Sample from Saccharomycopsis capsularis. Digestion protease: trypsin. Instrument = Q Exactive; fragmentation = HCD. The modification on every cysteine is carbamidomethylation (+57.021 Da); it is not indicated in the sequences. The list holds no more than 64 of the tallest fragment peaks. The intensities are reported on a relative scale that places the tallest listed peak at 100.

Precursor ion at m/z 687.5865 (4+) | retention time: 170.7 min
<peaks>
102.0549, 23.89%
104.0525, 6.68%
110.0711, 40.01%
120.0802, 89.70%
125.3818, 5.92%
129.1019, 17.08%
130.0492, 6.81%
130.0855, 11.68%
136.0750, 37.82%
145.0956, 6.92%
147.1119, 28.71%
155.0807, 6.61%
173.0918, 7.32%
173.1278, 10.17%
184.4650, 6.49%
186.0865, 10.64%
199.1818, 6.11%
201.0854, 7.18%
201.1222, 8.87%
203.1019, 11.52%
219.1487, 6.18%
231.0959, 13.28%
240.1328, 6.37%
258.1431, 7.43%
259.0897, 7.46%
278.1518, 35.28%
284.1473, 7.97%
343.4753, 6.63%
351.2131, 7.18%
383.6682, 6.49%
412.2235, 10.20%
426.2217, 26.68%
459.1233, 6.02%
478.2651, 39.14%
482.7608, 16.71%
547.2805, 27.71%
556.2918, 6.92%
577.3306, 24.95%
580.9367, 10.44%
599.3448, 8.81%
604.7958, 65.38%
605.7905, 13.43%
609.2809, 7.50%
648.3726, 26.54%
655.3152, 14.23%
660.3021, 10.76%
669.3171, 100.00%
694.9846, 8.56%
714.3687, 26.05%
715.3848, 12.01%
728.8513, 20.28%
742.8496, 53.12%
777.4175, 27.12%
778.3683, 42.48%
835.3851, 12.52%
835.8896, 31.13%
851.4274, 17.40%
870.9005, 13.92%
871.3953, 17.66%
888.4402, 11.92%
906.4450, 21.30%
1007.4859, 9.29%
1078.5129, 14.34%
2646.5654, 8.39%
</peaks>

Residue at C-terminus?
K, lysine.

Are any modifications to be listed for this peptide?
No, none.

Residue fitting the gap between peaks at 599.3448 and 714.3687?
Observed 115.0239, residue mass 115.0269, matched to aspartate (D).

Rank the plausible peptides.
LRSELDHLEDEFANATEEAVSIMK - high, 99%

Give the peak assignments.
E immonium = 102.05, M immonium = 104.05, H immonium = 110.07, F immonium = 120.08, y1-H2O = 129.10, y1-NH3 = 130.09, int AT-CO = 145.10, y1 = 147.11, int AT-H2O = 155.08, int AT = 173.09, int SI-CO = 173.13, int AN = 186.09, int EA = 201.09, int SI = 201.12, int TE-CO = 203.10, int TE = 231.10, int AVS-H2O = 240.13, int AVS = 258.14, int EE = 259.09, y2 = 278.15, b7^2 = 426.22, y4 = 478.27, b8^2 = 482.76, b9^2 = 547.28, y5 = 577.33, b15^3 = 580.94, b5 = 599.34, b10^2 = 604.80, y6 = 648.37, b11-H2O^2 = 660.30, b11^2 = 669.32, b6 = 714.37, b12^2 = 742.85, y7 = 777.42, b13^2 = 778.37, b14^2 = 835.39, b7 = 851.43, b15^2 = 870.90, b15^2+i = 871.40, y8-H2O = 888.44, y8 = 906.45, y9 = 1007.49

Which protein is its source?
Gvp36 protein (DASC09_048980, A0AAV5QTW2, Saccharomycopsis crataegensis), residues 239 to 262.

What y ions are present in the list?
y1, y2, y4, y5, y6, y7, y8 and y9.

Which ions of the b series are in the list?
b5, b6, b7, b8, b9, b10, b11, b12, b13, b14 and b15.